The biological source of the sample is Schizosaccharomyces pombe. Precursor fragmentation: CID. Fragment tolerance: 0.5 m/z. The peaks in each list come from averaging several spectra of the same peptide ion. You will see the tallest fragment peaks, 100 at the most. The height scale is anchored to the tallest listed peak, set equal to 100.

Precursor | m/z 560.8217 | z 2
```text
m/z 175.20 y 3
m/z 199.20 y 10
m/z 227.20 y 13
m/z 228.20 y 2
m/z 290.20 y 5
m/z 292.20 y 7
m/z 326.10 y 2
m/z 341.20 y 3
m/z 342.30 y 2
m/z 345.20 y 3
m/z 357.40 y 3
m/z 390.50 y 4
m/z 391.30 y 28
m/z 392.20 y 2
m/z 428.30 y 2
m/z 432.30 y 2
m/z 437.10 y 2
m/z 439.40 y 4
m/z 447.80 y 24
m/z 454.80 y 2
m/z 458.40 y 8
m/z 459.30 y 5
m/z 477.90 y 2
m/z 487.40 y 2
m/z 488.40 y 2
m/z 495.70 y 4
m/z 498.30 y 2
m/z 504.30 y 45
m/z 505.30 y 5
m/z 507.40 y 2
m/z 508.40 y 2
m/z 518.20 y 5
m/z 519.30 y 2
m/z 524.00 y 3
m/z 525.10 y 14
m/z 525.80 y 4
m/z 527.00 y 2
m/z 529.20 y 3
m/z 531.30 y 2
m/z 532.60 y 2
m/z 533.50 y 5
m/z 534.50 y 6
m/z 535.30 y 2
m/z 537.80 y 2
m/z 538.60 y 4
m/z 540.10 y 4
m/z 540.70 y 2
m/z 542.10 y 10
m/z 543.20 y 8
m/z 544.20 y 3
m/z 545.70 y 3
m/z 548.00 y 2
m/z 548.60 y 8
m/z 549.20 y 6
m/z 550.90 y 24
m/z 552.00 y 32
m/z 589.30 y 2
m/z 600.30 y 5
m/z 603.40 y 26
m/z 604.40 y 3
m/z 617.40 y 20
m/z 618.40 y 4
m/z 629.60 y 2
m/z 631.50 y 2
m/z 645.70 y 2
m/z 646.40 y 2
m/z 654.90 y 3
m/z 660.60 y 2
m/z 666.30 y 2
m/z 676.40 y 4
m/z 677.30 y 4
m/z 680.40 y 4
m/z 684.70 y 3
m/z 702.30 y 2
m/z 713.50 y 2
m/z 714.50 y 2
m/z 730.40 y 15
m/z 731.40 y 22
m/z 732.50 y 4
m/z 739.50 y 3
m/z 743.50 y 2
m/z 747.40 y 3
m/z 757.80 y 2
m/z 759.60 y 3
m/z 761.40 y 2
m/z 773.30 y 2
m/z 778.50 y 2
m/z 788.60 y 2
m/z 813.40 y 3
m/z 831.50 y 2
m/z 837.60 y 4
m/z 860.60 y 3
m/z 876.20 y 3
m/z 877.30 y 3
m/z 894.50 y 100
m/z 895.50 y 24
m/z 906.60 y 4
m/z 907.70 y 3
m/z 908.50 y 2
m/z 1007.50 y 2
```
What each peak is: {"175.20": "y1", "290.20": "y2", "391.30": "y3", "504.30": "y4", "603.40": "y5", "731.40": "y6", "894.50": "y7", "447.80": "y7^2", "1007.50": "y8", "227.20": "b2", "617.40": "b5", "730.40": "b6", "831.50": "b7", "199.20": "a2", "552.00": "parent-H2O^2", "392.20": "y3 13C", "505.30": "y4 13C", "604.40": "y5 13C", "618.40": "b5 13C", "732.50": "y6 13C", "895.50": "y7 13C"}
Sequence: IIYQVITDR 99%
PTMs: none; Chemical formula: C51H85N13O15; Theoretical neutral mass: 1119.6288 Da; Cleavages seen: 8 of 8; Source protein: Alpha-amylase 1 (aah1, O74922); Residues: 32-40